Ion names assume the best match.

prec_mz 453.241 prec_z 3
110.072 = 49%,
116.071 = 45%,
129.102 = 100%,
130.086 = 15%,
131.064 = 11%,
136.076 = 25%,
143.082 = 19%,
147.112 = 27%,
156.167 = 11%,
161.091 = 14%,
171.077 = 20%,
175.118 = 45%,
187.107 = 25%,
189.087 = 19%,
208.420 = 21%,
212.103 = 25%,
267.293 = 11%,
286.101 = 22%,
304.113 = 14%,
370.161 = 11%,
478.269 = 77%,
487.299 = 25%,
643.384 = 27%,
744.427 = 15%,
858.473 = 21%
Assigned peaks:
175.118,y1 +R
487.299,y4 +SKP
643.384,y6 +GV
744.427,y7 +T
858.473,y8 +N
478.269,y9^2 +P
189.087,b2 +ST
304.113,b3 +D
171.077,b2-H2O
286.101,b3-H2O
161.091,a2
187.107,VS internal
212.103,PN internal
Hits:
1) STDVPNTGVSKPR (confident)
PTMs: none
Elemental formula: C56H96N18O21
Monoisotopic mass: 1356.6997 Da
Species: Homo sapiens
Neutral mass: 1356.701 Da
Stretches of unproven order: S1-T2, G8-V9, S10-P12

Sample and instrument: Derived from Homo sapiens. Experimental condition: run type: fraction series; material: kidney cortex biopsy, pooled; fraction: gel slice 06. Enzymatic digestion was performed using trypsin. The spectra were recorded on Q Exactive HF.